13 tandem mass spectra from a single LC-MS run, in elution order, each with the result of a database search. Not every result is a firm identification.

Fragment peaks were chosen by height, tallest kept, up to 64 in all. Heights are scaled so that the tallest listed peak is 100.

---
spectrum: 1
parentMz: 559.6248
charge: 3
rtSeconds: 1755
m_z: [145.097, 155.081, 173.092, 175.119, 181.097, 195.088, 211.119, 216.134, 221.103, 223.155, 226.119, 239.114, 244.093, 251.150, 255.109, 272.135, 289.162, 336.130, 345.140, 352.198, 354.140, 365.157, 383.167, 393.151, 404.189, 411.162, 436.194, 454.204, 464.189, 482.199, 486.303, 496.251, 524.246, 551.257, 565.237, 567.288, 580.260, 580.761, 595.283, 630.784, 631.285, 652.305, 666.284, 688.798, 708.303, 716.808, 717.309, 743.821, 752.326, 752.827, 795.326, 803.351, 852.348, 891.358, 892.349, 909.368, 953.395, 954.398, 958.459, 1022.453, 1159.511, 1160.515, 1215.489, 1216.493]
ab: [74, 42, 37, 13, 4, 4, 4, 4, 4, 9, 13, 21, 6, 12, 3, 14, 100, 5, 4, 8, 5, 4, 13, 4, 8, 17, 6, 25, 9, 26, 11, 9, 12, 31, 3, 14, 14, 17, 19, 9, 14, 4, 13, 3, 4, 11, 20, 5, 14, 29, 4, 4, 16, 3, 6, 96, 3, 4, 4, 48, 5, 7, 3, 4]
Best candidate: unidentified

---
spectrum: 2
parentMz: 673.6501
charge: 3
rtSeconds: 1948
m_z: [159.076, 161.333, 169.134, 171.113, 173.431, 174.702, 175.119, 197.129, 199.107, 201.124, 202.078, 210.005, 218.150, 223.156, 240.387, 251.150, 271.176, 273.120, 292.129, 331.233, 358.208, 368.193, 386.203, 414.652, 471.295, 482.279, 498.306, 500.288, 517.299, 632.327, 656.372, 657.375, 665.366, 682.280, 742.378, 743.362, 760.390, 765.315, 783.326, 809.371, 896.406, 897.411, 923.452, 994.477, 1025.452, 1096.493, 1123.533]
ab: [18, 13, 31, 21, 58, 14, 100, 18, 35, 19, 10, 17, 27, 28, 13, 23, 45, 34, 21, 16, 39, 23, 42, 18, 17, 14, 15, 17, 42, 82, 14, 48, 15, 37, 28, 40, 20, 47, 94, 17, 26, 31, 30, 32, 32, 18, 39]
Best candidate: HIGGSDDTLEAYQN(deam)GELAK
Reliability: 0.99
Precursor error: +2.8 ppm
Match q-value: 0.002
Fragment assignments: 218.150 = y2 | 331.233 = y3 | 517.299 = y5 | 632.327 = y6 | 760.390 = y7 | 923.452 = y8 | 994.477 = y9 | 1123.533 = y10 | 251.150 = b2 | 682.280 = b7 | 783.326 = b8 | 896.406 = b9 | 1025.452 = b10 | 1096.493 = b11 | 201.124 = y2-NH3 | 742.378 = y7-H2O | 743.362 = y7-NH3 | 765.315 = b8-H2O | 223.156 = a2 | 171.113 = int IG | 292.129 = int YQ

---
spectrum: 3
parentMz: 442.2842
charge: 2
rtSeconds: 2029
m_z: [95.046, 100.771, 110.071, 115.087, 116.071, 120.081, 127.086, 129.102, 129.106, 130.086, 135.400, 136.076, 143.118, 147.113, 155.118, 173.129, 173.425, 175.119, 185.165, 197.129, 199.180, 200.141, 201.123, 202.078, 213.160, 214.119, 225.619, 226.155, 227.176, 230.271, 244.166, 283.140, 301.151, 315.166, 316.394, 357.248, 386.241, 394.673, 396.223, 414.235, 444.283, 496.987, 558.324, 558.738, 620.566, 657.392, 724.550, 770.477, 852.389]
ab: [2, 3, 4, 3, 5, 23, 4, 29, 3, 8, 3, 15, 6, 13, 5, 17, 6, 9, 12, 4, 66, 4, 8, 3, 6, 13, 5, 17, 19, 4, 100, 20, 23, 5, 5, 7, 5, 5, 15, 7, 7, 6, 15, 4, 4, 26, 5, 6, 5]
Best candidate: ILVSNLPK
Reliability: 0.60
Lower-ranked matches: LLVNSLPK, 0.30
Another sequence also explains some of the peaks.
Fragment assignments (best match): 147.113 = y1 | 244.166 = y2 | 357.248 = y3 | 558.324 = y5 | 657.392 = y6 | 770.477 = y7 | 227.176 = b2 | 129.102 = y1-H2O | 130.086 = y1-NH3 | 226.155 = y2-H2O | 199.180 = a2 | 185.165 = int LV-CO | 213.160 = int LV | 283.140 = int VSN-H2O | 301.151 = int VSN | 315.166 = int SNL | 414.235 = int LVSN

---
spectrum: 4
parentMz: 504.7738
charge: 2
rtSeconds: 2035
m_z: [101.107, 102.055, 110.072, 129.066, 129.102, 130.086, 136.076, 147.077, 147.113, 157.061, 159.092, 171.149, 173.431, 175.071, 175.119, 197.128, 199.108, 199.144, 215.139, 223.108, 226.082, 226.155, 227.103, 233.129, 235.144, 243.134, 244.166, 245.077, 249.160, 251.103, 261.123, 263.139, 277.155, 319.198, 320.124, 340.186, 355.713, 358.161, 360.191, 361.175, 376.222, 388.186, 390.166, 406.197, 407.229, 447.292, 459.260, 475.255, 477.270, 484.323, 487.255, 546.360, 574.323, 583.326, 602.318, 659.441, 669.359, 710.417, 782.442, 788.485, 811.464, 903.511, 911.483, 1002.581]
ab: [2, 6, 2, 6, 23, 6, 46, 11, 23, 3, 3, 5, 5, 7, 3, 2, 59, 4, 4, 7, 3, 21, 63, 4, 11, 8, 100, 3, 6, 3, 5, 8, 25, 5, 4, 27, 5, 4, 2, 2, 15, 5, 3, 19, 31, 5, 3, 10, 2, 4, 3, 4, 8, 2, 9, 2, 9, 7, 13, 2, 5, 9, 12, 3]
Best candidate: PELYVYPK
Reliability: 0.99
Precursor error: +0.3 ppm
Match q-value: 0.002
Fragment assignments: 147.113 = y1 | 244.166 = y2 | 407.229 = y3 | 669.359 = y5 | 782.442 = y6 | 911.483 = y7 | 227.103 = b2 | 340.186 = b3 | 602.318 = b5 | 129.102 = y1-H2O | 130.086 = y1-NH3 | 226.155 = y2-H2O | 199.108 = a2 | 574.323 = a5 | 215.139 = int EL-CO | 233.129 = int YP-CO | 235.144 = int YV-CO | 243.134 = int EL | 249.160 = int LY-CO | 261.123 = int YP | 263.139 = int YV | 277.155 = int LY | 360.191 = int VYP | 376.222 = int LYV | 388.186 = int ELY-H2O | 406.197 = int ELY | 101.107 = Imm-K | 102.055 = Imm-E | 136.076 = Imm-Y

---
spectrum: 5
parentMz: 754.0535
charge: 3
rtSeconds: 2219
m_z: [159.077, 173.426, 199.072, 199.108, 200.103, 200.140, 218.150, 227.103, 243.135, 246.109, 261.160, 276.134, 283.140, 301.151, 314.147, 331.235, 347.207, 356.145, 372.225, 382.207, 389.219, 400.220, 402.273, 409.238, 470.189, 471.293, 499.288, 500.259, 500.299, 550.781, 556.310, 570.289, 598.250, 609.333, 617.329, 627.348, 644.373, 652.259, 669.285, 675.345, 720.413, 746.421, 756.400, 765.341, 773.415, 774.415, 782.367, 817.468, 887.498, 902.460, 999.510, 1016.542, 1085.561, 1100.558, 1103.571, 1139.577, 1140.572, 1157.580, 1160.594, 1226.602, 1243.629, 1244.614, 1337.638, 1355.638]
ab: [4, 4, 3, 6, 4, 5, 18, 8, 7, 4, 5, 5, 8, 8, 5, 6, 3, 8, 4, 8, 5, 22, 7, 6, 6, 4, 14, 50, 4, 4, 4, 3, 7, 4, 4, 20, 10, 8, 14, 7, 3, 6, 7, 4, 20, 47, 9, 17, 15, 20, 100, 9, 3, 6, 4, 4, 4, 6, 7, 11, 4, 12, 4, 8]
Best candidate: not identified

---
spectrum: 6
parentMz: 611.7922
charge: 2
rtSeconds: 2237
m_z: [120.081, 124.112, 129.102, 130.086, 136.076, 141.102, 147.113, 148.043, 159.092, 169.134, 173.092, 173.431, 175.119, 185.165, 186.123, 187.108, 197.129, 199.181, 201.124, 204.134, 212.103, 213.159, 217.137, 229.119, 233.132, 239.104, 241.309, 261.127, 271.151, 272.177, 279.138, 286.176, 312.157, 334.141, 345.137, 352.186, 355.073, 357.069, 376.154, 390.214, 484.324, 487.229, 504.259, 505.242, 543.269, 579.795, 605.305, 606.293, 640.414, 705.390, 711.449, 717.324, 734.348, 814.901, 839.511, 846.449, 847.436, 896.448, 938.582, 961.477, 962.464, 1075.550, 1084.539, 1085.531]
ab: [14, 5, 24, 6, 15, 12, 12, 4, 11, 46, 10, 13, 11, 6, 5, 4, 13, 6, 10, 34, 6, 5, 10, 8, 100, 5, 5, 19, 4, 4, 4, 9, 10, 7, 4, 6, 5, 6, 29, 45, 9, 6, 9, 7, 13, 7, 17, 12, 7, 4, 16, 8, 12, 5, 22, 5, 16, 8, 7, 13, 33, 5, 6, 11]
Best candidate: M(ox)IDLQTN(deam)WGK
Reliability: 0.90
Lower-ranked matches: M(ox)IDLQ(deam)TNWGK, 0.05
The fragments leave the site open.
Precursor error: -0.1 ppm
Fragment assignments (best match): 147.113 = y1 | 204.134 = y2 | 390.214 = y3 | 505.242 = y4 | 606.293 = y5 | 734.348 = y6 | 847.436 = y7 | 962.464 = y8 | 1075.550 = y9 | 261.127 = b2 | 376.154 = b3 | 129.102 = y1-H2O | 130.086 = y1-NH3 | 186.123 = y2-H2O | 187.108 = y2-NH3 | 487.229 = y4-H2O | 717.324 = y6-NH3 | 197.129 = b2-CH4SO | 312.157 = b3-CH4SO | 233.132 = a2 | 579.795 = precursor-CH4SO^2+ | 201.124 = int ID-CO | 229.119 = int ID | 159.092 = Imm-W

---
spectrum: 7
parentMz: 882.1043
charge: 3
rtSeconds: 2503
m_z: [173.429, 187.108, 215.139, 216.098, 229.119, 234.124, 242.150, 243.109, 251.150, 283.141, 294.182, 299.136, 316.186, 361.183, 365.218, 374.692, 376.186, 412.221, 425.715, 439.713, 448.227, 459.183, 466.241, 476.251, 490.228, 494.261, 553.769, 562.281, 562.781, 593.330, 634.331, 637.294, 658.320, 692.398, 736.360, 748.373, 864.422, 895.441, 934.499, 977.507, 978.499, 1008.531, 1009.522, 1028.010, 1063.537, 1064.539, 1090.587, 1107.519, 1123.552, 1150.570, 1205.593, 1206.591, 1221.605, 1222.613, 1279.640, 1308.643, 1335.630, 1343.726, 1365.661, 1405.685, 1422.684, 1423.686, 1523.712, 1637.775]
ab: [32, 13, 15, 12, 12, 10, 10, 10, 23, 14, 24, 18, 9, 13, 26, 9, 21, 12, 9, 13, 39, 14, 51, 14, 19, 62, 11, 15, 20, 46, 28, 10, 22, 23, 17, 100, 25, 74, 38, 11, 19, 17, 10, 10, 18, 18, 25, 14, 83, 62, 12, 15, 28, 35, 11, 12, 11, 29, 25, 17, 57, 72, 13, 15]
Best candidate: LHGGTPANFLDVGGGATAHQVM(ox)EAFK with an M+3 precursor
Reliability: 0.90
Fragment assignments: 294.182 = y2 | 365.218 = y3 | 494.261 = y4 | 251.150 = b2 | 466.241 = b5 | 634.331 = b7 | 748.373 = b8 | 374.692 = b8^2+ | 895.441 = b9 | 448.227 = b9^2+ | 1008.531 = b10 | 1123.552 = b11 | 562.281 = b11^2+ | 1222.613 = b12 | 1279.640 = b13 | 476.251 = y4-H2O | 439.713 = b9-NH3^2+ | 553.769 = b11-NH3^2+ | 1205.593 = b12-NH3 | 216.098 = int GGT | 229.119 = int LD | 243.109 = int GGGA | 283.141 = int PAN | 376.186 = int FLD | 490.228 = int NFLD | 658.320 = int PANFLD | 562.781 = b11^2+ M+1 | 1206.591 = b12-NH3 M+1

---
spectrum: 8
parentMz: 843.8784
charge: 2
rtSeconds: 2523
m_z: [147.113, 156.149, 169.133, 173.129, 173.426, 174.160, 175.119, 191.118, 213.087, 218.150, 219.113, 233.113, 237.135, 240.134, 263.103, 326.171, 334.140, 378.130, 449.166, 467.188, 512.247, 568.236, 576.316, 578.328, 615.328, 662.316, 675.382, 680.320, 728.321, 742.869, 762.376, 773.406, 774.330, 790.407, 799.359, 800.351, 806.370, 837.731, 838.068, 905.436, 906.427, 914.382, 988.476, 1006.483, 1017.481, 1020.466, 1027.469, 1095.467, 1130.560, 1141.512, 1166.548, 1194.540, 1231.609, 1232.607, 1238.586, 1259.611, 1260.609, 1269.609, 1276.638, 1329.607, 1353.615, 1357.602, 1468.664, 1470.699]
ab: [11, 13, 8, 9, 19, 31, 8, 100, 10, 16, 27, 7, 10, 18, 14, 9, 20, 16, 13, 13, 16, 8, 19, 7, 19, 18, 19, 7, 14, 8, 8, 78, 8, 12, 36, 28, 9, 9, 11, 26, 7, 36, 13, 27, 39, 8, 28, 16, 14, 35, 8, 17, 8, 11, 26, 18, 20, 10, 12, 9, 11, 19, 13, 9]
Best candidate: AFDDPDIIHVDDTVD
Reliability: 0.99
Precursor error: +0.1 ppm
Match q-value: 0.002
Fragment assignments: 233.113 = y2 | 800.351 = y7 | 219.113 = b2 | 334.140 = b3 | 449.166 = b4 | 774.330 = b7 | 799.359 = y14-H2O^2+ | 191.118 = a2 | 326.171 = int PDI | 378.130 = int FDD | 467.188 = int HVDD | 576.316 = int PDIIH | 675.382 = int PDIIHV

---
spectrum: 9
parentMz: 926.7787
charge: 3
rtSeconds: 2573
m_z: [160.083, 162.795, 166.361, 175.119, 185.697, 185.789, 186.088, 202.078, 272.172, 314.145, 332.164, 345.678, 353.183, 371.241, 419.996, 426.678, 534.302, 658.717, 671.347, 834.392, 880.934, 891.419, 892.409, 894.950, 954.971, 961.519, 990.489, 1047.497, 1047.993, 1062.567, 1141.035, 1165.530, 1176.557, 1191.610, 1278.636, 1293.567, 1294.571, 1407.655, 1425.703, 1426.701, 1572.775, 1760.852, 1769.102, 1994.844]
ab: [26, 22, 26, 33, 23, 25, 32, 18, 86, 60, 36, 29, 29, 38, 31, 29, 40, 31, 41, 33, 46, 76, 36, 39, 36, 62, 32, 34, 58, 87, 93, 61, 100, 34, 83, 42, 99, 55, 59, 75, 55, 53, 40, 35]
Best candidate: IGAGQAGEDAFSTFFSETGNQKYVPR with an M+1 precursor
Reliability: 0.90
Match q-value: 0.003
Fragment assignments: 175.119 = y1 | 272.172 = y2 | 371.241 = y3 | 534.302 = y4 | 961.519 = y8 | 1062.567 = y9 | 1191.610 = y10 | 1278.636 = y11 | 1425.703 = y12 | 1572.775 = y13 | 1760.852 = y15 | 880.934 = y15^2+ | 1047.497 = y18^2+ | 186.088 = int GAG | 314.145 = int GAGQ | 1047.993 = y18^2+ M+1 | 1426.701 = y12 M+1

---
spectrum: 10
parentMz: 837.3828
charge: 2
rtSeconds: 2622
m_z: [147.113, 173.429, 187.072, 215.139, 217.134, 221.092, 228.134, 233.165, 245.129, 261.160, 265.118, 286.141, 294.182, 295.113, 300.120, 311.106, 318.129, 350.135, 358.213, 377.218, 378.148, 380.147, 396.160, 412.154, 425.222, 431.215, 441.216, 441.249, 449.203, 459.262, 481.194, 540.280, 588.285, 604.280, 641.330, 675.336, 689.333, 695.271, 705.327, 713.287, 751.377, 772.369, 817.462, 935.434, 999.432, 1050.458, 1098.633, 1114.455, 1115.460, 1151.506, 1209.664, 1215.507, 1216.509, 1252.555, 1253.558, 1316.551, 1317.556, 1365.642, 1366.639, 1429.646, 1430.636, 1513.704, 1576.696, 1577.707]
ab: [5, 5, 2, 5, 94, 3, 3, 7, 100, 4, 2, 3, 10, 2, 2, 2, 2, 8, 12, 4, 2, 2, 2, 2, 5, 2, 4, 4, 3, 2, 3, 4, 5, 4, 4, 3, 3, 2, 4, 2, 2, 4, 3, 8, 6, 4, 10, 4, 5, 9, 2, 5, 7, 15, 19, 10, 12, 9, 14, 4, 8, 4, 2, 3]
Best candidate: PFITTDYM(ox)TYMFK
Reliability: 0.65
Lower-ranked matches: PFITTDYMTYM(ox)FK, 0.30
The fragments leave the site open.
Fragment assignments (best match): 147.113 = y1 | 294.182 = y2 | 425.222 = y3 | 588.285 = y4 | 689.333 = y5 | 999.432 = y7 | 1114.455 = y8 | 1215.507 = y9 | 1316.551 = y10 | 1429.646 = y11 | 1576.696 = y12 | 245.129 = b2 | 358.213 = b3 | 459.262 = b4 | 675.336 = b6 | 772.369 = y6-CH4SO | 935.434 = y7-CH4SO | 1050.458 = y8-CH4SO | 1151.506 = y9-CH4SO | 1252.555 = y10-CH4SO | 1365.642 = y11-CH4SO | 441.249 = b4-H2O | 217.134 = a2 | 215.139 = int IT | 233.165 = int FI-CO | 261.160 = int FI | 265.118 = int TY | 295.113 = int YM | 300.120 = int TTD-H2O | 311.106 = int YM(ox) | 318.129 = int TTD | 378.148 = int TYM-H2O | 380.147 = int TDY | 396.160 = int TYM | 412.154 = int YM(ox)T | 431.215 = int ITTD | 481.194 = int TTDY | 1216.509 = y9 M+1 | 1253.558 = y10-CH4SO M+1 | 1317.556 = y10 M+1 | 1366.639 = y11-CH4SO M+1

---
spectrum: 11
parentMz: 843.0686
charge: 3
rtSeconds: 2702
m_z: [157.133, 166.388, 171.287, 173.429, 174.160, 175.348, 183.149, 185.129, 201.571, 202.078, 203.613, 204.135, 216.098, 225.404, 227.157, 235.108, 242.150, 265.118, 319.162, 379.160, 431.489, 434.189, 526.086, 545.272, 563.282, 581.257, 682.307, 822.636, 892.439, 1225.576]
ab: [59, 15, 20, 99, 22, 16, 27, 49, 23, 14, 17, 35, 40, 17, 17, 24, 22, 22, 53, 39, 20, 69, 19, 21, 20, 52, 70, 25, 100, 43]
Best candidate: AISQYIAYTYESSGTPLTFN(deam)DGK
Reliability: 0.90
Precursor error: +1.5 ppm
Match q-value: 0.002
Fragment assignments: 204.135 = y2 | 319.162 = y3 | 434.189 = y4 | 581.257 = y5 | 682.307 = y6 | 892.439 = y8 | 185.129 = b2 | 563.282 = b5 | 545.272 = b5-H2O | 157.133 = a2 | 216.098 = int SQ | 235.108 = int AY | 265.118 = int YT | 379.160 = int SQY

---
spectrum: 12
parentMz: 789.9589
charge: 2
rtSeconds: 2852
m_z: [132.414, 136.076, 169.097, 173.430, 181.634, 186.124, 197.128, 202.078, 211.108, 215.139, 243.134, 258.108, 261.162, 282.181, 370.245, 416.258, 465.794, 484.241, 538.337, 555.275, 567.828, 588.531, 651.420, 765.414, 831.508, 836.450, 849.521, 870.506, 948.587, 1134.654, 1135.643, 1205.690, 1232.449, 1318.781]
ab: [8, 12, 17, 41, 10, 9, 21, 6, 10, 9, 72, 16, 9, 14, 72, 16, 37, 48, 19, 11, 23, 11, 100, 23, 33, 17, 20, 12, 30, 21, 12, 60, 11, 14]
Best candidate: KGAIPALPTVADALEL
Reliability: 0.99
Precursor error: +0.2 ppm
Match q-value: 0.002
Fragment assignments: 186.124 = b2 | 370.245 = b4 | 538.337 = b6 | 651.420 = b7 | 849.521 = b9 | 948.587 = b10 | 1134.654 = b12 | 567.828 = b12^2+ | 1205.690 = b13 | 1318.781 = b14 | 243.134 = y2-H2O | 169.097 = b2-NH3 | 831.508 = b9-H2O | 416.258 = b9-H2O^2+ | 465.794 = b10-H2O^2+ | 258.108 = int ADA | 282.181 = int AIP | 484.241 = int PTVAD | 555.275 = int PTVADA

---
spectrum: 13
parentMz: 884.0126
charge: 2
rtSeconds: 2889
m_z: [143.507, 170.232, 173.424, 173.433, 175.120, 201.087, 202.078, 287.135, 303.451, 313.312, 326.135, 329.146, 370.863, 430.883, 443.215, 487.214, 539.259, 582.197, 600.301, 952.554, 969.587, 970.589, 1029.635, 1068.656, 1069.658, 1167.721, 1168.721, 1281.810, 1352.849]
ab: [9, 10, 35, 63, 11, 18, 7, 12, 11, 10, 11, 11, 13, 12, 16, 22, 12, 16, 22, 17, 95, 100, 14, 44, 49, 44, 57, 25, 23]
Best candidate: SAQEAIVVPPFVAIAVR
Reliability: 0.90
Precursor error: +0.9 ppm
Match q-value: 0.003
Fragment assignments: 175.120 = y1 | 969.587 = y9 | 1068.656 = y10 | 1167.721 = y11 | 287.135 = b3 | 487.214 = b5 | 600.301 = b6 | 952.554 = y9-NH3 | 329.146 = int AQE | 970.589 = y9 M+1 | 1069.658 = y10 M+1 | 1168.721 = y11 M+1

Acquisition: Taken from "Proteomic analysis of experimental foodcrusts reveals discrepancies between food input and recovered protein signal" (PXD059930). Protein digestion was performed with trypsin. The fragmentation method was HCD, and the measurements were made on Orbitrap Fusion.